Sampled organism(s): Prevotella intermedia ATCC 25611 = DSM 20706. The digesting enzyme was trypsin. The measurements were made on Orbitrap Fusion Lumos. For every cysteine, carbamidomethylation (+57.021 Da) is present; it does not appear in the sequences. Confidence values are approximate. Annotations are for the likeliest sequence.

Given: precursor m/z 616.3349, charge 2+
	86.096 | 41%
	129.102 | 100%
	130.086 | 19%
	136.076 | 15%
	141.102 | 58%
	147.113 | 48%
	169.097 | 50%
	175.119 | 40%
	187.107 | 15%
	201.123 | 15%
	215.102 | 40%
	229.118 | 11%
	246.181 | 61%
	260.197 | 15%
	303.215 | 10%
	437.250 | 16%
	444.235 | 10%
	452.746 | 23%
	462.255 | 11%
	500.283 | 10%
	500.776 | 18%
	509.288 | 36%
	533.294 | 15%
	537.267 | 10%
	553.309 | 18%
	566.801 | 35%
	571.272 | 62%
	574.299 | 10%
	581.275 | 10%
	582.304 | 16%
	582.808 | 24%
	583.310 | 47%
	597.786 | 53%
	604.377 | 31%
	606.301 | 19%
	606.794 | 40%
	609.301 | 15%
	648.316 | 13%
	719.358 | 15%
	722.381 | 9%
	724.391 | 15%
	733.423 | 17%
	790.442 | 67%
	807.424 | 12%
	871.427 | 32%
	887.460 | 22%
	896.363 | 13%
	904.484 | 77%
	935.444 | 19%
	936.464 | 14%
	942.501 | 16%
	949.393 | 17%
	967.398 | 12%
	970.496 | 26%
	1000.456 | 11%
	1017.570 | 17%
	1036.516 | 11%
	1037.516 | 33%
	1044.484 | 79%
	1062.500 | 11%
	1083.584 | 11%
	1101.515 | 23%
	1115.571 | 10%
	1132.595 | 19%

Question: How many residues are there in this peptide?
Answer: Residues: 11.

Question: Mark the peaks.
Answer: y1 +R at 175.119; y2 +K at 303.215; y5 +STI at 604.377; y6 +E at 733.423; y7 +G at 790.442; y8 +N at 904.484; y8^2 at 452.746; y9 +L at 1017.570; y9^2 at 509.288; y10 +D at 1132.595; y10^2 at 566.801; b2 +VD at 215.102; y8-NH3 at 887.460; y8-NH3^2 at 444.235; y9-H2O^2 at 500.283; y9-NH3^2 at 500.776; y10-NH3 at 1115.571; a2 at 187.107; immonium L/I at 86.096

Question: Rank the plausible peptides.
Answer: VDLNGESTIKR
Match probability: 99%

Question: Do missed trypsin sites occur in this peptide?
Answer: Yes: after K10 (1 in all).